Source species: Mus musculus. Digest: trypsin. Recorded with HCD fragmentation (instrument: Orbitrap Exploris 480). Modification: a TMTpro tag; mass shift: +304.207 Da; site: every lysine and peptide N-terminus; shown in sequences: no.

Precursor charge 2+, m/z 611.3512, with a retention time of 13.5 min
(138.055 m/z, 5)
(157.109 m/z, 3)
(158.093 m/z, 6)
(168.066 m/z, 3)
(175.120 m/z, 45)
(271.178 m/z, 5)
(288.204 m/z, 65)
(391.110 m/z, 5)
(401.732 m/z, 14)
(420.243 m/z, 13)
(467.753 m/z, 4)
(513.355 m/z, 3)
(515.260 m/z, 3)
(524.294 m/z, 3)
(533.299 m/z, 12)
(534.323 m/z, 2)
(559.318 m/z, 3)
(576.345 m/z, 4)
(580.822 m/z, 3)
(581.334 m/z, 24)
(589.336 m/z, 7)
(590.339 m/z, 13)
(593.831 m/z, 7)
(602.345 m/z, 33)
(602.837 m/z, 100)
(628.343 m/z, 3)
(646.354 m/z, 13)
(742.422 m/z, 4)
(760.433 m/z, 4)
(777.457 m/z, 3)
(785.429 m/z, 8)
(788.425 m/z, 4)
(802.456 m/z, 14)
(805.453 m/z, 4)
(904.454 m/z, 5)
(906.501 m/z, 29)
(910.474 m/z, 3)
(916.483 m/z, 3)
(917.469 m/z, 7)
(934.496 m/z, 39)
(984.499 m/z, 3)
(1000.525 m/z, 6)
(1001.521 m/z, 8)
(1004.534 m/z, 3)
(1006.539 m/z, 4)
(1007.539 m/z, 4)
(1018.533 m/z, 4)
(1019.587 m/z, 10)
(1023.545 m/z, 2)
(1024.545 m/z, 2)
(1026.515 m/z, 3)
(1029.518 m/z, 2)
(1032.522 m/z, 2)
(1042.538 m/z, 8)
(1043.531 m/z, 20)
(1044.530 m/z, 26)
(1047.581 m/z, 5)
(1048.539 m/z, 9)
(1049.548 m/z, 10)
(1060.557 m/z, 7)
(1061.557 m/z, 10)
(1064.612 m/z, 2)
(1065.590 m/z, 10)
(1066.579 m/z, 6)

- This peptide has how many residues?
  7 residues.

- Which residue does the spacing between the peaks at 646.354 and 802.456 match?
  The separation is 156.102, consistent with arginine (R) at residue mass 156.101.

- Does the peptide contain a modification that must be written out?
  Modifications to report: none.

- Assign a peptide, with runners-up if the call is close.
  #1 DRTQELR, high

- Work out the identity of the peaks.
  y1-H2O = 157.109 | y1-NH3 = 158.093 | y1 = 175.120 | y2-NH3 = 271.178 | y2 = 288.204 | y6(2+) = 401.732 | b1 = 420.243 | b5(2+) = 467.753 | int. RTQE = 515.260 | b6(2+) = 524.294 | b2-NH3 = 559.318 | b2 = 576.345 | precursor-H2O(2+) = 602.345 | precursor-NH3(2+) = 602.837 | y5-H2O = 628.343 | y5 = 646.354 | a4 = 777.457 | y6-NH3 = 785.429 | b4-NH3 = 788.425 | y6 = 802.456 | b4 = 805.453 | a5 = 906.501 | b5-H2O = 916.483 | b5-NH3 = 917.469 | b5 = 934.496 | a6 = 1019.587 | b6 = 1047.581